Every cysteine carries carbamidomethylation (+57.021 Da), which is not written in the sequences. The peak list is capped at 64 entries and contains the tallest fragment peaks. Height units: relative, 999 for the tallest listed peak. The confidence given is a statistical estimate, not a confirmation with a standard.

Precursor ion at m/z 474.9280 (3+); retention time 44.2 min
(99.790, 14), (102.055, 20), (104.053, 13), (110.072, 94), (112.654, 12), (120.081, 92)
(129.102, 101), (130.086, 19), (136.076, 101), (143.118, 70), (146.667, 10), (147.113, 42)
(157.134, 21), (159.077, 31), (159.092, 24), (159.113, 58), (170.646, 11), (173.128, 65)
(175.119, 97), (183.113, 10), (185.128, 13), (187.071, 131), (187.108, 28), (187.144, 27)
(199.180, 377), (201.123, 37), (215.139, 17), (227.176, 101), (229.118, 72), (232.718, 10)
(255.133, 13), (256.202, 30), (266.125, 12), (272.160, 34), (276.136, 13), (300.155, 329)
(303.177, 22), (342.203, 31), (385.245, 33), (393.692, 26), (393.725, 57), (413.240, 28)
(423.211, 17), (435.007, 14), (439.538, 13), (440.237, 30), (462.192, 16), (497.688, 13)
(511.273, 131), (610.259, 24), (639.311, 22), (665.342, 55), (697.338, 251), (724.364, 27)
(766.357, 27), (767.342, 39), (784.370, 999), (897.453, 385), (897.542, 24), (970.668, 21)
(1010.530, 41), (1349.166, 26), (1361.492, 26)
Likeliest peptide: ILDALISGEAHQR
Confidence: confident
Mods: none; Elemental formula: C61H103N19O20; Calculated mass: 1421.7627 Da; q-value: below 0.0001; Protein match: 116 kDa U5 small nuclear ribonucleoprotein component (A0A3Q0KJE0); Species: Schistosoma mansoni; Residues the ladder does not order: G8-E9
Identified fragments:
* 102.055 = imm E
* 110.072 = imm H
* 157.134 = internal AL-CO
* 159.077 = internal DA-CO
* 173.128 = internal IS-CO
* 175.119 = y1+
* 183.113 = internal IS-H2O
* 185.128 = internal AL
* 187.071 = internal DA
* 199.180 = a2+
* 201.123 = internal IS
* 227.176 = b2+
* 229.118 = internal LD
* 266.125 = internal HQ
* 300.155 = internal LDA
* 303.177 = y2+
* 342.203 = b3+
* 385.245 = a4+
* 413.240 = b4+
* 423.211 = y3-NH3+
* 440.237 = y3+
* 511.273 = y4+
* 697.338 = y6+
* 766.357 = y7-H2O+
* 767.342 = y7-NH3+
* 784.370 = y7+
* 897.453 = y8+
* 1010.530 = y9+

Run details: The origin of the sample is Schistosoma mansoni. The sample: material: esophageal fragment; time: adult, 45 days after mouse infection. Cleavage enzyme: trypsin.